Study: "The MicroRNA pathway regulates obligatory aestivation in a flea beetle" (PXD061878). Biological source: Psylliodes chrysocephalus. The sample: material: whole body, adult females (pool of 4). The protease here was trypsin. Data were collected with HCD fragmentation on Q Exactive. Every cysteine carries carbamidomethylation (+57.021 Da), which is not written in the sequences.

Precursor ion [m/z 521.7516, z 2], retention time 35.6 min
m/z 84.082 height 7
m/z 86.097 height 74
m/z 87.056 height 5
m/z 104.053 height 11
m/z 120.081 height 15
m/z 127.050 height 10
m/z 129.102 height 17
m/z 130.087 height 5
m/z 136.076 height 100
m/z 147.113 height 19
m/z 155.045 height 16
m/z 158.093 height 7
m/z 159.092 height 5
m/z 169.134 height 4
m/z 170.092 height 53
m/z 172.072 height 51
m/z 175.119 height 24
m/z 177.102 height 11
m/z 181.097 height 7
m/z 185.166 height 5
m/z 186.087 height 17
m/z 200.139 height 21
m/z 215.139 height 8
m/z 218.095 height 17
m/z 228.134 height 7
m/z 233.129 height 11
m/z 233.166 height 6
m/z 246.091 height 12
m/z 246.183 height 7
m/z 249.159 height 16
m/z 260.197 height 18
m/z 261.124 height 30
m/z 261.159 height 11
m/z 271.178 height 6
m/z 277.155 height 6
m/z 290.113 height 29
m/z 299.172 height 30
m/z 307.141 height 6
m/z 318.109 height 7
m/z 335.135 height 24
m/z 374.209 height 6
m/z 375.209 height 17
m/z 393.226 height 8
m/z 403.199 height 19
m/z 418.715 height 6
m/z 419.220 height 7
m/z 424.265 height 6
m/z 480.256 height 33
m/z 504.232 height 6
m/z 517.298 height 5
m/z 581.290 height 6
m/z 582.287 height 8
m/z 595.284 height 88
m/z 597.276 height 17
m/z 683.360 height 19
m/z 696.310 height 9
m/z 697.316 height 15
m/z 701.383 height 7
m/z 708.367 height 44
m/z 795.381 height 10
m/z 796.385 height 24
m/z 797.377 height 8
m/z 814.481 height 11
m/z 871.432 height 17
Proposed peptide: GNYLDSFAR
Conf.: very strong, 99%
Modifications: none | Molecular formula: C46H67N13O15 | Monoisotopic mass: 1041.4880 Da | Precursor mass error: +0.7 ppm | Backbone bonds with an ion: 6 of 8 | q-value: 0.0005 | Source protein: Uncharacterized protein (PSYICH_LOCUS5437, A0A9P0GCH6) | Position in protein: 491-499
What each peak is: 86.097 [Imm-L/I]; 87.056 [Imm-N]; 120.081 [Imm-F]; 136.076 [Imm-Y]; 155.045 [b2-NH3]; 158.093 [y1-NH3]; 172.072 [b2]; 175.119 [y1]; 249.159 [int(YL-CO)]; 277.155 [int(YL)]; 307.141 [a3]; 318.109 [b3-NH3]; 335.135 [b3]; 393.226 [y3]; 480.256 [y4]; 595.284 [y5]; 708.367 [y6]; 871.432 [y7]